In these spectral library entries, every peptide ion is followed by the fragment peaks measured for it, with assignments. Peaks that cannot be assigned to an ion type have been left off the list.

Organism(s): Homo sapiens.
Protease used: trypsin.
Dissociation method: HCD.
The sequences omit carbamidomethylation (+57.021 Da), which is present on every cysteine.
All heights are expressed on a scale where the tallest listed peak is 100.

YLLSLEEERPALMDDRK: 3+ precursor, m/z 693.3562
129.103 : 10 = y1-H2O+; 130.087 : 6 = y1-NH3+; 136.076 : 77 = imm Y; 147.113 : 9 = y1+; 173.129 : 7 = int. LS-CO; 201.124 : 10 = int. LS;
249.160 : 100 = a2+; 277.155 : 52 = b2+; 303.214 : 17 = y2+; 418.242 : 34 = y3+; 459.259 : 4 = b4-H2O+; 551.294 : 6 = y9++;
615.818 : 10 = b10++; 680.341 : 9 = y11++; 736.349 : 5 = y12-NH3++; 744.861 : 19 = y12++; 745.369 : 19 = y12++ 13C; 801.402 : 18 = y13++;
835.913 : 7 = y14-H2O++; 836.414 : 10 = y14-H2O++ 13C; 844.919 : 59 = y14++; 892.459 : 11 = y15-H2O++; 901.461 : 86 = y15++; 945.482 : 9 = y8+;
958.004 : 7 = y16++; 958.506 : 11 = y16++ 13C
Probability: 99%

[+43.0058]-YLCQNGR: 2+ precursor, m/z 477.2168
84.045 : 5 = imm Q-NH3; 86.097 : 57 = imm L/I; 87.056 : 1 = imm N; 101.071 : 5 = imm Q; 112.087 : 4 = imm R-NH3; 133.043 : 17 = imm C(cam);
136.076 : 100 = imm Y; 158.093 : 7 = y1-NH3+; 175.119 : 13 = y1+; 179.082 : 70 = a1+; 207.077 : 35 = b1+; 215.114 : 4 = y2-NH3+;
232.141 : 11 = y2+; 274.122 : 5 = int. LC; 289.096 : 6 = int. CQ; 309.130 : 3 = y5-NH3++; 317.640 : 7 = y5++; 320.162 : 3 = b2+;
329.157 : 4 = y3-NH3+; 346.183 : 12 = y3+; 456.231 : 4 = y4-H2O+; 457.215 : 9 = y4-NH3+; 474.242 : 23 = y4+; 617.245 : 10 = y5-NH3+;
634.273 : 62 = y5+; 730.324 : 1 = y6-NH3+; 747.357 : 23 = y6+
Probability: 99%

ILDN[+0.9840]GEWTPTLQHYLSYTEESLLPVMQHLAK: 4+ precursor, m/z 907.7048
129.102 : 3 = y1-H2O+; 136.076 : 6 = imm Y; 147.113 : 4 = y1+; 159.092 : 5 = imm W; 169.134 : 5 = int. PV-CO; 197.129 : 5 = int. PV;
199.181 : 30 = a2+; 201.124 : 4 = y2-NH3+; 218.150 : 3 = y2+; 227.176 : 13 = b2+; 231.097 : 4 = int. TE; 251.150 : 2 = int. HL;
302.098 : 4 = int. N[+0.9840]GE; 342.203 : 6 = b3+; 360.140 : 3 = int. TEE; 417.126 : 4 = int. DN[+0.9840]GE; 457.230 : 3 = b4+; 462.261 : 25 = y8++;
468.295 : 7 = y4+; 488.178 : 3 = int. N[+0.9840]GEW; 518.804 : 4 = y9++; 593.289 : 7 = int. PVMQH; 596.354 : 4 = y5+; 643.297 : 3 = b6+;
706.370 : 12 = int. PVMQHL; 727.393 : 13 = y6+; 740.372 : 3 = int. PTLQHY; 829.369 : 3 = b7+; 923.514 : 100 = y8+; 930.419 : 4 = b8+;
1036.600 : 14 = y9+; 1149.691 : 3 = y10+; 1231.073 : 3 = b21-H2O++; 1236.724 : 4 = y11+; 1349.706 : 3 = y23++
Probability: 99%

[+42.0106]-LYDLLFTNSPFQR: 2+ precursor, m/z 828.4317
120.081 : 4 = imm F; 136.076 : 18 = imm Y; 156.103 : 3 = b1+; 279.098 : 50 = int. YD; 434.195 : 51 = b3+; 519.285 : 19 = a4+;
547.284 : 100 = b4+; 634.334 : 18 = y5+; 660.364 : 26 = b5+; 748.380 : 11 = y6+; 849.417 : 34 = y7+; 979.474 : 9 = y8-NH3+;
996.487 : 44 = y8+; 1109.578 : 19 = y9+
Probability: 99%